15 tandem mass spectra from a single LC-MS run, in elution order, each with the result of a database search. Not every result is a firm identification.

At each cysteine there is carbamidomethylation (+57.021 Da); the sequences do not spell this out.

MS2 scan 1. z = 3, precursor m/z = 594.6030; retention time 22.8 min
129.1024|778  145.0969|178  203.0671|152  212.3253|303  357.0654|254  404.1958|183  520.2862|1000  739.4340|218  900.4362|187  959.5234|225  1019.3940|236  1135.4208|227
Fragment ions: y4 at 520.29, b2 +SD at 203.07, b9 at 1019.39
Proposed sequence: SDETRDAEDDKPFTR (confidence 60%); something unlisted (confidence 40%)

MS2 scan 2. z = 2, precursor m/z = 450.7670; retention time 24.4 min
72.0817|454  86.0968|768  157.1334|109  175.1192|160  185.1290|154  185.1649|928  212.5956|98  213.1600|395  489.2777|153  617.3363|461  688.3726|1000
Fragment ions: y1 +R at 175.12, y5 at 489.28, y7 +GA at 617.34, y8 +A at 688.37, b2 +VL at 213.16, a2 at 185.16, int(LA-CO) at 157.13, int(LA) at 185.13, V immonium at 72.08, L/I immonium at 86.10
Proposed sequence: VLAGAGVASR (confidence 90%)
Precursor error: +0.6 ppm
Matched intensity: 98%
Backbone bonds with an ion: 4 of 9

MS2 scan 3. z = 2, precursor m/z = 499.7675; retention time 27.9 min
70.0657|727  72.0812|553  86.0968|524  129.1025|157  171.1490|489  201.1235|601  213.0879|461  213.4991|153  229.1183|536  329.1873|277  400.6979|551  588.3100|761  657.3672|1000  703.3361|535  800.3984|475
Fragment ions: y5 at 588.31, y6 +D at 703.34, y7 +P at 800.40, y7(2+) at 400.70, a2 at 171.15, int(PD) at 213.09, P immonium at 70.07, V immonium at 72.08
Proposed sequence: VVPDVGEQR (confidence 90%)
Precursor error: +1.2 ppm
Matched intensity: 58%
Backbone bonds with an ion: 3 of 8
Source protein: Exodeoxyribonuclease 7 large subunit (xseA, A0A4Y4B819)

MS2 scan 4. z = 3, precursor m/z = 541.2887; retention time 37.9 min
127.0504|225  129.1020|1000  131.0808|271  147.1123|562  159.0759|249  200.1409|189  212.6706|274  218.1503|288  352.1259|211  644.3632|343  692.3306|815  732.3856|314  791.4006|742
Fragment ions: y1 +K at 147.11, y2 +A at 218.15, y7 at 732.39, b6 at 692.33, b7 +V at 791.40, y1-H2O at 129.10
Proposed sequence: ARYTEAVVDAEAKAK (confidence 90%)
Precursor error: -1.8 ppm
Matched intensity: 68%
Backbone bonds with an ion: 5 of 14

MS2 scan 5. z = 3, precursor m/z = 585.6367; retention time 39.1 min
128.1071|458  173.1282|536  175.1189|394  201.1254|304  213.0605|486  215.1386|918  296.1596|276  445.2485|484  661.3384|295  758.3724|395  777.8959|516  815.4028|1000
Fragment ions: y1 +R at 175.12, y4 +AAQ at 445.25, y6 +TD at 661.34, y7 +P at 758.37, y8 +G at 815.40, y14(2+) at 777.90, b2 +VT at 201.13, a2 at 173.13
Proposed sequence: VTFADRHIGPTDAAQR (confidence 90%)
Precursor error: +1.3 ppm
Matched intensity: 65%
Backbone bonds with an ion: 6 of 15
Source protein: Glycine dehydrogenase (decarboxylating) (gcvP, A0AAJ5SK22)

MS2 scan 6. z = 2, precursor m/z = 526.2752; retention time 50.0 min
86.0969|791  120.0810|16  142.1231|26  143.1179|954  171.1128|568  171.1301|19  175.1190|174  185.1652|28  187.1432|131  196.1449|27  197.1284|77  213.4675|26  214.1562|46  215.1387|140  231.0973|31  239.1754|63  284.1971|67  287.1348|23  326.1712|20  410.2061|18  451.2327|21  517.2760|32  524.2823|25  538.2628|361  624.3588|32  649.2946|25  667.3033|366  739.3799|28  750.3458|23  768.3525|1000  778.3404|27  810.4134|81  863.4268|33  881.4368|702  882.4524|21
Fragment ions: y1 +R at 175.12, y3 +FE at 451.23, y4 +S at 538.26, y5 +E at 667.30, y6 +T at 768.35, y7 +I at 881.44, b2 +AV at 171.11, b3 +I at 284.20, y2-NH3 at 287.13, y5-H2O at 649.29, y6-H2O at 750.35, y7-H2O at 863.43, a2 at 143.12, int(IT-CO) at 187.14, int(IT-H2O) at 197.13, int(IT) at 215.14, int(TE) at 231.10, L/I immonium at 86.10, F immonium at 120.08
Proposed sequence: AVITESFER (confidence 99%)
Precursor error: +1.2 ppm
Matched intensity: 91%
Backbone bonds with an ion: 6 of 8

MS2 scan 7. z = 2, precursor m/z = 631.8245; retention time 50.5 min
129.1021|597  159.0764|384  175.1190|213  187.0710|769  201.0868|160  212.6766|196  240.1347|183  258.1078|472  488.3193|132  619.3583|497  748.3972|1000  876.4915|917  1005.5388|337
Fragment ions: y1 +R at 175.12, y4 +SLI at 488.32, y5 +M at 619.36, y6 +E at 748.40, y7 +K at 876.49, y8 +E at 1005.54, b2 +DA at 187.07, b3 +A at 258.11, a2 at 159.08, int(AE) at 201.09
Proposed sequence: DAAEKEMSLIR (confidence 99%)
Precursor error: +0.6 ppm
Matched intensity: 83%
Backbone bonds with an ion: 7 of 10
Source protein: DNA-directed RNA polymerase subunit beta' (rpoC, A0AAJ5VCT3)

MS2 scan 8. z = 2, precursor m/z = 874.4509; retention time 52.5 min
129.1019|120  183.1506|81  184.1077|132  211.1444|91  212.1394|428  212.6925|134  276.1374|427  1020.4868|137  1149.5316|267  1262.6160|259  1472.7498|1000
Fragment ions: y10 at 1020.49, y11 +E at 1149.53, y12 +I at 1262.62, y14 +PI at 1472.75, b2 +M[Oxidation]K at 276.14, b2-CH4SO at 212.14, int(PI) at 211.14
Proposed sequence: M[Oxidation]KPIIESTVGIRGTDD (confidence 90%)
Precursor error: +2.9 ppm
Matched intensity: 85%
Backbone bonds with an ion: 4 of 15

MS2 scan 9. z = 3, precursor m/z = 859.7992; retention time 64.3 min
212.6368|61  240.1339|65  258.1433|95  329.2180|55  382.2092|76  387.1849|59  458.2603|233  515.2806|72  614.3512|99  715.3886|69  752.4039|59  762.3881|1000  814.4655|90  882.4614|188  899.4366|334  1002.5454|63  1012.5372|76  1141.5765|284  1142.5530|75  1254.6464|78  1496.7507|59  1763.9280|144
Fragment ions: y6 at 762.39, y7 +H at 899.44, y8 +L at 1012.54, y9 +E at 1141.58, y10 +I at 1254.65, y12 +NQ at 1496.75, y15 +PAV at 1763.93, y15(2+) at 882.46, b3 +TVK at 329.22, b4 +E at 458.26, b7 +TGV at 715.39, b8 +V at 814.47, int(KE-H2O) at 240.13, int(KE) at 258.14, int(PAVN) at 382.21, int(ETGV) at 387.18
Proposed sequence: TVKETGVVPAVNQIELHPAYQQR (confidence 90%)
Precursor error: +1.8 ppm
Matched intensity: 87%
Backbone bonds with an ion: 10 of 22

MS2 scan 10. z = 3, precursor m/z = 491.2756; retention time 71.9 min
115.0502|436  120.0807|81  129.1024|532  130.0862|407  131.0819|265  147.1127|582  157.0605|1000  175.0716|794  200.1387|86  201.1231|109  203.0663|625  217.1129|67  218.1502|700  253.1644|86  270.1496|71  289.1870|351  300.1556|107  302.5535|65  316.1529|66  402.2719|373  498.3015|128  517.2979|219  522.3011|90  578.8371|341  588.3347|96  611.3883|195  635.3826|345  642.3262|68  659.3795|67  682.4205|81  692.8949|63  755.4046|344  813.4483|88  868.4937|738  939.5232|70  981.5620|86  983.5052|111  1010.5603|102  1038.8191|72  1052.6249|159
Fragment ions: y1 +K at 147.11, y2 +A at 218.15, y3 +A at 289.19, y4 +L at 402.27, y5 +D at 517.30, y6 +A at 588.33, y7 +A at 659.38, y10(2+) +RLD at 522.30, y11(2+) +I at 578.84, y12(2+) +I at 635.38, y13(2+) +D at 692.89, b2 +SD at 203.07, b3 +I at 316.15, b7 at 813.45, y1-H2O at 129.10, y1-NH3 at 130.09, y2-H2O at 200.14, y2-NH3 at 201.12, a2 at 175.07, int(LDA) at 300.16, int(DIIR) at 498.30
Proposed sequence: SDIIRLDAADLAAK (confidence 99%)
Precursor error: +0.5 ppm
Matched intensity: 60%
Backbone bonds with an ion: 11 of 13
Source protein: Glutamyl-tRNA(Gln) amidotransferase subunit A (gatA, A0AAD3X4W2)

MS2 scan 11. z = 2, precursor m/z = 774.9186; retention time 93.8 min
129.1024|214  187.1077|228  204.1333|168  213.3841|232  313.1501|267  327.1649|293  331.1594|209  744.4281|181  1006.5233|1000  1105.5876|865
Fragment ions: y2 +GK at 204.13, y7 at 744.43, y9 +FD at 1006.52, y10 +V at 1105.59, b2 +VS at 187.11, b4 +GS at 331.16, y1-H2O at 129.10, b4-H2O at 313.15
Proposed sequence: VSGSIVFDGQELLGK (confidence 90%)
Precursor error: +2.0 ppm
Matched intensity: 86%
Backbone bonds with an ion: 6 of 14

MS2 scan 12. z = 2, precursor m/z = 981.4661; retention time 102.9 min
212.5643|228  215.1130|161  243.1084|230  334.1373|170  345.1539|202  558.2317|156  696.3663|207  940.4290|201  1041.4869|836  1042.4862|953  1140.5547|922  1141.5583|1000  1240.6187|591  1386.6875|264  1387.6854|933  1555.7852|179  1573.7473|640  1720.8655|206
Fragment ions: y6 at 696.37, y8 +ED at 940.43, y9 +T at 1041.49, y10 +V at 1140.55, y12 +FV at 1386.69, b4 at 243.11, b7-H2O at 558.23, a4 at 215.11, int(FGE) at 334.14, y9 13C at 1042.49, y10 13C at 1141.56
Proposed sequence: GGGAFGEFVVTEDVSAYTR (confidence 90%)
Precursor error: +0.5 ppm
Matched intensity: 63%
Backbone bonds with an ion: 6 of 18
Source protein: Catalase (NMQ05_17620, A0ACD4B5A3)

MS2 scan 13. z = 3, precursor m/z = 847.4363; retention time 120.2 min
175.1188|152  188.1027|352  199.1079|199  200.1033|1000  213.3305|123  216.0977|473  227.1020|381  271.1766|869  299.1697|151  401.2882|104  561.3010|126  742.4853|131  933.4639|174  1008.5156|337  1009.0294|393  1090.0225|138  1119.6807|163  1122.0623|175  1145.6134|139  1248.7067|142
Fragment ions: y1 +R at 175.12, y3 +LL at 401.29, y6 +ILD at 742.49, y9 +YTI at 1119.68, y10 +E at 1248.71, y17(2+) at 1008.52, b3 +AGA at 200.10, b4 +V at 299.17, y2-NH3 at 271.18, int(PT) at 199.11, int(PE) at 227.10
Proposed sequence: AGAVPEPTETDSHEYTIILDLLR (confidence 90%)
Precursor error: +2.5 ppm
Matched intensity: 63%
Backbone bonds with an ion: 8 of 22

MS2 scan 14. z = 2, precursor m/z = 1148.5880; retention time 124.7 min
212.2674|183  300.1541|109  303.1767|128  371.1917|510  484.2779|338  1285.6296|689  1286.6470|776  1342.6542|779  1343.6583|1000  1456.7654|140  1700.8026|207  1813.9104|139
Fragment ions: y2 +QR at 303.18, y12 at 1285.63, y13 +G at 1342.65, b3 +AVE at 300.15, b4 +A at 371.19, b5 +I at 484.28, y13 13C at 1343.66
Proposed sequence: AVEAIIDELGPAIEGVEASEQR (confidence 90%)
Precursor error: +0.9 ppm
Matched intensity: 71%
Backbone bonds with an ion: 6 of 21
Source protein: Phosphopyruvate hydratase (eno, A0ACD4B373)

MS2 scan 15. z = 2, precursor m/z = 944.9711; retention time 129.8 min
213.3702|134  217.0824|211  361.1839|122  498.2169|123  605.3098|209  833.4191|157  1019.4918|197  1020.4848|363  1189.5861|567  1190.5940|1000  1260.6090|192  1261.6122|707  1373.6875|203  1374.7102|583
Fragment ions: y3 +EGR at 361.18, y5 +MI at 605.31, y7 +LD at 833.42, y9 +AD at 1019.49, y11 +GL at 1189.59, y12 +A at 1260.61, y13 +L at 1373.69, b2 +SE at 217.08, b5-H2O at 498.22
Proposed sequence: SEEGLLAGLADLDMIEGR (confidence 90%)
Precursor error: +1.5 ppm
Matched intensity: 42%
Backbone bonds with an ion: 8 of 17

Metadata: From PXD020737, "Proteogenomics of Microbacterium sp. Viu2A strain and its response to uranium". Species sampled: Microbacterium sp. The digesting enzyme was trypsin. Spectrometer: Q Exactive HF.